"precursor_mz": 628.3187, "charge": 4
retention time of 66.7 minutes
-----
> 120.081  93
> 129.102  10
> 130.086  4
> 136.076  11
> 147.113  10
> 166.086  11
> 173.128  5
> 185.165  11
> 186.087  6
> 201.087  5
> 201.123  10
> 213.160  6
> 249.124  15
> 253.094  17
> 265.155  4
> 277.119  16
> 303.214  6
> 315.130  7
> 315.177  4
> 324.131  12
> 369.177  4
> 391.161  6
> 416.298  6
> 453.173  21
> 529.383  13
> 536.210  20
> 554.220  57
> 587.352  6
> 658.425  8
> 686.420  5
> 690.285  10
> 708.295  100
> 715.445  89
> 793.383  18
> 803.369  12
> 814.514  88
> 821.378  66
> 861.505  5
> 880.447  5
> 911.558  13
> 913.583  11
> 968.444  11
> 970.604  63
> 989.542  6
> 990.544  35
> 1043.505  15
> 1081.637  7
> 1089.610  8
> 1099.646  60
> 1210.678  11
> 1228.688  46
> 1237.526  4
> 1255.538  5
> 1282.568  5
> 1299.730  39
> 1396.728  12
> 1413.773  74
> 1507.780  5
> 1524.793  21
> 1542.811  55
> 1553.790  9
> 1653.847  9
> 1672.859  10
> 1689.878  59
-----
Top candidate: DHAETPGIFENAEEGVVGEIIRK
How sure: favoured, 65%
Not ruled out: HDAETPGIFENAEEGVVGEIIRK (outside chance, 35%)
The peaks leave doubt about the order of one residue pair.
Neutral mass: 2509.246 Da
Interpreted peaks under the best match: 708.295 (b7) | 120.081 (imm F) | 715.445 (y6) | 814.514 (y7) | 1413.773 (y13) | 821.378 (b8) | 970.604 (y9) | 1099.646 (y10) | 1689.878 (y15) | 554.220 (b5) | 1542.811 (y14) | 1228.688 (y11) | 1299.730 (y12) | 1524.793 (y14-18) | 453.173 (b4) | 536.210 (b5-18) | 793.383 (a8) | 253.094 (b2) | 277.119 (FE internal) | 249.124 (FE-28 internal) | 529.383 (y4) | 803.369 (b8-18) | 324.131 (b3) | 1210.678 (y11-18) | 968.444 (b9) | 913.583 (y8) | 129.102 (y1-18) | 147.113 (y1) | 690.285 (b7-18) | 1672.859 (y15-17) | 658.425 (y5) | 1081.637 (y10-18) | 315.130 (ENA internal) | 186.087 (NA internal) | 416.298 (y3) | 303.214 (y2) | 391.161 (FEN internal) | 201.087 (AE internal) | 1282.568 (b12) | 130.086 (y1-17)

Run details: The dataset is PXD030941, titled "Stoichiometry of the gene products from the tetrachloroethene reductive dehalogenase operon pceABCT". The peptides come from proteins digested with trypsin. Spectra from Orbitrap Exploris 480.